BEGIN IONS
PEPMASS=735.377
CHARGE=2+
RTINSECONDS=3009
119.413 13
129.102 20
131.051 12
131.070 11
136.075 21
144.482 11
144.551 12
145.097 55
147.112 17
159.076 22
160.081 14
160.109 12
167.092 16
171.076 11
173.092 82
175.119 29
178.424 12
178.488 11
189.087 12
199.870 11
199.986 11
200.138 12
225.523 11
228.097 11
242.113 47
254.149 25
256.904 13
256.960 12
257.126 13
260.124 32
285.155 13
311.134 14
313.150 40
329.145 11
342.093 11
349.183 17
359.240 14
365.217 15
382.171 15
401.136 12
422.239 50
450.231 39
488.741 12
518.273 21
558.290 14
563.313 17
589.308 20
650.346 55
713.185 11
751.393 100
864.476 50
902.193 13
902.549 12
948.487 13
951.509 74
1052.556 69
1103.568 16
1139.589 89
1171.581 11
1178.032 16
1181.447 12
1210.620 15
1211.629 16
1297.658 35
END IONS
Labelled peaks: 175.119 y1 | 349.183 y3 | 450.231 y4 | 563.313 y5 | 650.346 y6 | 751.393 y7 | 864.476 y8 | 951.509 y9 | 1052.556 y10 | 1139.589 y11 | 1210.620 y12 | 1297.658 y13 | 173.092 b2 | 260.124 b3 | 518.273 y10-NH3++ | 242.113 b3-H2O | 313.150 b4-H2O | 145.097 a2 | 159.076 internal AS | 171.076 internal ST-H2O | 189.087 internal ST | 1211.629 y12 M+1
Peptide: TASASTSLTSITSSR, 0.99
Formula: C58H104N18O26
Calculated monoisotopic mass: 1468.7369 Da
Bond coverage: 12 of 14
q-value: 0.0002
Source protein: CENP-C homolog (A0A0F7STL1)
Protein's organism: Phaffia rhodozyma
Residues the ladder does not order: T1-A2

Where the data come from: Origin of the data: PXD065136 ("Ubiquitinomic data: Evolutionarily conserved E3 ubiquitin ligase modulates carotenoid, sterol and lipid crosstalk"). The sample under study is from Phaffia rhodozyma. Recorded for this sample: strain: CBS 6938; material: cells; time: 12 h culture; extract: K-ε-GG ubiquitin remnant peptide enrichment. Peptides were produced with trypsin as the protease. Mass spectrometer: Q Exactive HF-X. Fragmentation method: HCD.